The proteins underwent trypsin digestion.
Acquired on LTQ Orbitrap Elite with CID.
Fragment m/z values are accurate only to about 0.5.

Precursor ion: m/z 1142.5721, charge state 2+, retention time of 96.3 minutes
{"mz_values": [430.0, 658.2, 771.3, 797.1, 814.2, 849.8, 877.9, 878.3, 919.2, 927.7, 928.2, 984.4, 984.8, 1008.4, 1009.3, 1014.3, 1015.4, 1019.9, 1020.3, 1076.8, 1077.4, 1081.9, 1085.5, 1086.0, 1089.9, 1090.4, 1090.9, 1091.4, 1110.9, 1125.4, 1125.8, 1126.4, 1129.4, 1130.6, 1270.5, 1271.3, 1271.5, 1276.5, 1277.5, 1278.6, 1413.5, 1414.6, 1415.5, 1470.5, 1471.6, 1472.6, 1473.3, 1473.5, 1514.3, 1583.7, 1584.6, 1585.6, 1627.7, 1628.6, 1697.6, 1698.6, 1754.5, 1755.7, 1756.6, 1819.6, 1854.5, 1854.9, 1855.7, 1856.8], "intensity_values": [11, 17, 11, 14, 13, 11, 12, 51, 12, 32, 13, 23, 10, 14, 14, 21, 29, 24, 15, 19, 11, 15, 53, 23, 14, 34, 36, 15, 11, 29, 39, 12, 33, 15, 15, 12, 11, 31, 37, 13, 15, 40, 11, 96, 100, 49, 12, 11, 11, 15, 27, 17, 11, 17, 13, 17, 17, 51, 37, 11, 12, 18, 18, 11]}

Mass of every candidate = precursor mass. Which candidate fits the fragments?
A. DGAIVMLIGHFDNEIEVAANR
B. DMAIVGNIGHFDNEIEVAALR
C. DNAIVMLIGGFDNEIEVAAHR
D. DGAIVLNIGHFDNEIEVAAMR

DMAIVGNIGHFDNEIEVAALR, listed as B. Match counts for b and y ions: 12 for A, 23 for B, 4 for C and 2 for D.

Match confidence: 99%
Ions assigned:
1471.6: y13+ 13C
1470.5: y13+
1085.5: y20++
1755.7: b16+
1756.6: b16+ 13C
1129.4: y10+
927.7: y17++ or b17++
1276.5: y11+
1019.9: y19++
984.4: y18++
1014.3: y9+
658.2: y6+
1583.7: y14+
1413.5: y12+
1130.6: y10+ 13C
1270.5: b12+
1008.4: b10+
814.2: b8+
1271.3: b12+ 13C
877.9: y16++
849.8: y15++
771.3: y7+
430.0: y4+